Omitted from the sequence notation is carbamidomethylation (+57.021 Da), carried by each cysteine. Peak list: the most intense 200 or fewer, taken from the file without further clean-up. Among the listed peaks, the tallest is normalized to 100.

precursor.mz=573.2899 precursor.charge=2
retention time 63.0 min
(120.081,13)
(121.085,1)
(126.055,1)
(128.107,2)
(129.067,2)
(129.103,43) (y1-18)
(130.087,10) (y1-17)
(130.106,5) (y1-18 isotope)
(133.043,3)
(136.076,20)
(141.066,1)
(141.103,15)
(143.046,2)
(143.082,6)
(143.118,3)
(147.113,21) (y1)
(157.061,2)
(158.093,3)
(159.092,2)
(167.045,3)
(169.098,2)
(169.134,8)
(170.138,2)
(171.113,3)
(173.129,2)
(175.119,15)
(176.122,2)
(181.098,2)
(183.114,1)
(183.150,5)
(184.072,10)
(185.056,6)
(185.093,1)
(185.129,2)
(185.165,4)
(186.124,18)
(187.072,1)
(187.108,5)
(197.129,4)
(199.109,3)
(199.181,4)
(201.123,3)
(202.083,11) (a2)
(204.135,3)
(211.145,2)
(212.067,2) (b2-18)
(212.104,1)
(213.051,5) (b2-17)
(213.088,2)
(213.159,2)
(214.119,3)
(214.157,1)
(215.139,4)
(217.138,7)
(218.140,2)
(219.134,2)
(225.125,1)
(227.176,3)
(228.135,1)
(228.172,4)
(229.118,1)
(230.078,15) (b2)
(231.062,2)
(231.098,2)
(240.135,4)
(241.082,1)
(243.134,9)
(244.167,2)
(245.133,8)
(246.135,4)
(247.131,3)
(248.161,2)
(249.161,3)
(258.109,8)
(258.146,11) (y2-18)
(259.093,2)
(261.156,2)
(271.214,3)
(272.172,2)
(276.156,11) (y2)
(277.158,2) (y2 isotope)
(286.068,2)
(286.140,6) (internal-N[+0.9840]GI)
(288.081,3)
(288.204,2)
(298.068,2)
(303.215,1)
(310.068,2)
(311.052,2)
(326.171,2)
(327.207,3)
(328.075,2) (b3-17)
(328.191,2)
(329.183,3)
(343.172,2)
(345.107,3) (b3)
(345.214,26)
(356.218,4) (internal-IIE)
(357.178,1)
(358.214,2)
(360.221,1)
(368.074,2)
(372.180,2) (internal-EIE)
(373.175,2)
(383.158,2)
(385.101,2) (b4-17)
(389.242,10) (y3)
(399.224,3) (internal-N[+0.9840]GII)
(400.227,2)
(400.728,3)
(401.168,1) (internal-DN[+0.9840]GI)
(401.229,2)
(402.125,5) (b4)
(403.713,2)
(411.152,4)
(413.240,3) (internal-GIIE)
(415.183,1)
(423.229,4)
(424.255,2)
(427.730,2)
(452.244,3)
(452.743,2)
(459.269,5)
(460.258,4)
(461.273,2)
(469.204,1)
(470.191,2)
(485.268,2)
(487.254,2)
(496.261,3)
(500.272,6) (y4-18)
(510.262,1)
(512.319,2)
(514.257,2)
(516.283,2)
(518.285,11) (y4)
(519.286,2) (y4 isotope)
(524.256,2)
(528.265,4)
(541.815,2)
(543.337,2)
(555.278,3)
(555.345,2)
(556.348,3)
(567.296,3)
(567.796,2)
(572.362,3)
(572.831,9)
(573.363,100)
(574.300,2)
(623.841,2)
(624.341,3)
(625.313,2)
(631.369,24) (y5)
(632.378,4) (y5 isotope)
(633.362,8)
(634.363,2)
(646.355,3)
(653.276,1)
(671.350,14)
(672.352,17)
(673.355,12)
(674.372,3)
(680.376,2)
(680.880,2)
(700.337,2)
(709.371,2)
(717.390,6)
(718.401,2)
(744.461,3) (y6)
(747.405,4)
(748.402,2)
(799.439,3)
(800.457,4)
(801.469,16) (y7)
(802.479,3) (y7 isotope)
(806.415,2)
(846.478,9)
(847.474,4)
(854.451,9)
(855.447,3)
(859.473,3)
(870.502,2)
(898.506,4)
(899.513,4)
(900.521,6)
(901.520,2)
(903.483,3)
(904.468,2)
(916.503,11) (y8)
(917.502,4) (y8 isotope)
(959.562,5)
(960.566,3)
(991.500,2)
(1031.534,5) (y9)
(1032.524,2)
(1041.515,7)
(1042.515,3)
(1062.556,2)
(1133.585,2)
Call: NDN[+0.9840]GIIEIEK, 0.99
PTMs: deamidation on N3; Formula: C48H80N12O20; Calculated mass: 1144.5612 Da; Mass error: +3.5 ppm; Share of listed intensity explained: 28%; Bond coverage: 9 of 9; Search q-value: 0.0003; Order taken from the database: none

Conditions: Sampled organism(s): Bombyx mori. Sample details: material: whole animal; time: pupa, day 3 post-pupation; stage: pupa. Cleaved with trypsin. Spectra were acquired by HCD fragmentation; the instrument was Orbitrap Exploris 480.